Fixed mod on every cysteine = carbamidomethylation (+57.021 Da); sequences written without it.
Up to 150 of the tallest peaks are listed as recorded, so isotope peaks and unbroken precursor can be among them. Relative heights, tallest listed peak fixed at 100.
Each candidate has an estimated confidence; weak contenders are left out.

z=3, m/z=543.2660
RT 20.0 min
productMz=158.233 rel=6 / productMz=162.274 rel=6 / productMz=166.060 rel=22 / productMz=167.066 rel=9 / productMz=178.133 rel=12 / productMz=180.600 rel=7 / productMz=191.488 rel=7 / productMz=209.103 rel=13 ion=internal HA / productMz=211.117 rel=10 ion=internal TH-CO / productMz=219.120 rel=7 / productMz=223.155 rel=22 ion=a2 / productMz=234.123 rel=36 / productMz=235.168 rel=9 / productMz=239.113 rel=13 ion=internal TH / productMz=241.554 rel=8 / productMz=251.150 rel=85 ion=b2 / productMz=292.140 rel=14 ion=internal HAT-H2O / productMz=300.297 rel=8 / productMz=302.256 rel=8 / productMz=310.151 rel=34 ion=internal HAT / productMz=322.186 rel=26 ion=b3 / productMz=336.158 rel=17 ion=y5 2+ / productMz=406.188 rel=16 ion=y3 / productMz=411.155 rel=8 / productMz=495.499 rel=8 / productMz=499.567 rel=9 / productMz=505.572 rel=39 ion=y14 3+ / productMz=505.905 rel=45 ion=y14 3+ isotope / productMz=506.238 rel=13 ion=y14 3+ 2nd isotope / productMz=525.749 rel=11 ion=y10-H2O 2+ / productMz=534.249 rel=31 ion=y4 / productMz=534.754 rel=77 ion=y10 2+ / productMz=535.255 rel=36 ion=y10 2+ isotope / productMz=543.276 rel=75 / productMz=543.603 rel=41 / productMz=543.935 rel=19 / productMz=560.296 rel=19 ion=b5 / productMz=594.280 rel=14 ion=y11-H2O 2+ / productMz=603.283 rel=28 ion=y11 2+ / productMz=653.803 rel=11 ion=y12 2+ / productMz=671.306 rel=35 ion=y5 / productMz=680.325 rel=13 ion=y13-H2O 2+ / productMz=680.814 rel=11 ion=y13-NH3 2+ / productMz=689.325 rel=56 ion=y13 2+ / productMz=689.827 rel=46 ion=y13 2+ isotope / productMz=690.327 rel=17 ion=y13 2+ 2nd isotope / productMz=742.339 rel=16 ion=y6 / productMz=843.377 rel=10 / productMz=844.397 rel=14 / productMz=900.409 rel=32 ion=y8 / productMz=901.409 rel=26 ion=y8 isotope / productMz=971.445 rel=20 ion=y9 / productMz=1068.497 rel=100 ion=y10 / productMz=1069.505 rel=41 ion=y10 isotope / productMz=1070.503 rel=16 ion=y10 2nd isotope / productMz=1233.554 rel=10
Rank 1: LHATHPAGTAHQACR
Confidence: very strong, 99%
Mods: only the fixed ones | Calculated monoisotopic mass: 1626.7797 Da | Precursor mass error: -2.2 ppm | Matched intensity: 75% | Bond coverage: 11 of 14 | Source protein: Transmembrane protein 132A (TMEM132A, Q24JP5) | Organism: Homo sapiens | Observed mass: 1626.776 Da

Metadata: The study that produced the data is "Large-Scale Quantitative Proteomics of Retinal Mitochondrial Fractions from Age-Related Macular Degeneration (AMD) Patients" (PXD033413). The material is from Homo sapiens. Recorded for this sample: material: retinal pigment epithelium, organelle-enriched fraction; clinical group: early AMD (Minnesota Grading System stage 2). The proteins had been digested by trypsin. Instrument for these spectra: Orbitrap Fusion Lumos.